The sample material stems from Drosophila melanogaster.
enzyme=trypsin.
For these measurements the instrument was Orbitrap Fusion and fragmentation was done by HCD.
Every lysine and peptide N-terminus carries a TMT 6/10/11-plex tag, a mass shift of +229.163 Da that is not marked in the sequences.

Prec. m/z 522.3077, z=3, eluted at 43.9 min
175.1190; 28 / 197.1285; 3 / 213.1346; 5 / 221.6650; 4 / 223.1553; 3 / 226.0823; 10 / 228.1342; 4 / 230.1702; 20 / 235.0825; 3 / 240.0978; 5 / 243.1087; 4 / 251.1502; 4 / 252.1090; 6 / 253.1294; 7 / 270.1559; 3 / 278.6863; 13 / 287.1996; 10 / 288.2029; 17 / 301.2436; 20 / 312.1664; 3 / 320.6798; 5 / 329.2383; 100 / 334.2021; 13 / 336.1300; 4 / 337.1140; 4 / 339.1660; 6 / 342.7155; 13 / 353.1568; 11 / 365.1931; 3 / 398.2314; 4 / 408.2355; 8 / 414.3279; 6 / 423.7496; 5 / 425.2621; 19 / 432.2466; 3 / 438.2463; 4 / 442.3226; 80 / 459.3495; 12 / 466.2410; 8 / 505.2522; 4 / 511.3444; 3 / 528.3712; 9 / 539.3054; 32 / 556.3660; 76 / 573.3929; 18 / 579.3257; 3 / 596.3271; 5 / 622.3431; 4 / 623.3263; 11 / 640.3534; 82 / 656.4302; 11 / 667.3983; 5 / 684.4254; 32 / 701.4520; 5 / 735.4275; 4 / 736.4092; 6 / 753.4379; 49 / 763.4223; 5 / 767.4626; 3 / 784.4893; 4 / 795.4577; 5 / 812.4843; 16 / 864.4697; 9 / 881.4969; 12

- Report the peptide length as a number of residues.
  11 amino acid residues.

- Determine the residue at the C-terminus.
  Arginine, i.e. R.

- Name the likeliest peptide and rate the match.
  VLNQQLTNHIR
Certainty: confident, 99%

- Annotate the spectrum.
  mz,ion
175.1190,y1
288.2029,y2
425.2621,y3
213.1346,y3++
539.3054,y4
270.1559,y4++
640.3534,y5
320.6798,y5++
753.4379,y6
881.4969,y7
329.2383,b1
442.3226,b2
556.3660,b3
684.4254,b4
812.4843,b5
408.2355,y3-NH3
622.3431,y5-H2O
623.3263,y5-NH3
312.1664,y5-NH3++
735.4275,y6-H2O
736.4092,y6-NH3
864.4697,y7-NH3
432.2466,y7-H2O++
667.3983,b4-NH3
795.4577,b5-NH3
301.2436,a1
414.3279,a2
528.3712,a3
656.4302,a4
784.4893,a5
223.1553,HI-CO internal
228.1342,LN internal
243.1087,NQ internal
251.1502,HI internal
252.1090,NH internal
353.1568,TNH internal
365.1931,NHI internal
466.2410,LTNH internal
230.1702,whole tag

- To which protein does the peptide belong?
  Dynamin (shi, P27619), residues 275 to 285 (other genes whose proteins hold it: 1).

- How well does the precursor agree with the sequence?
  Compared with the calculated m/z (522.3089), the error amounts to -2.3 ppm.

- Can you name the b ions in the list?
  b1, b2, b3, b4 and b5.

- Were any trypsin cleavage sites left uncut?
  It has none.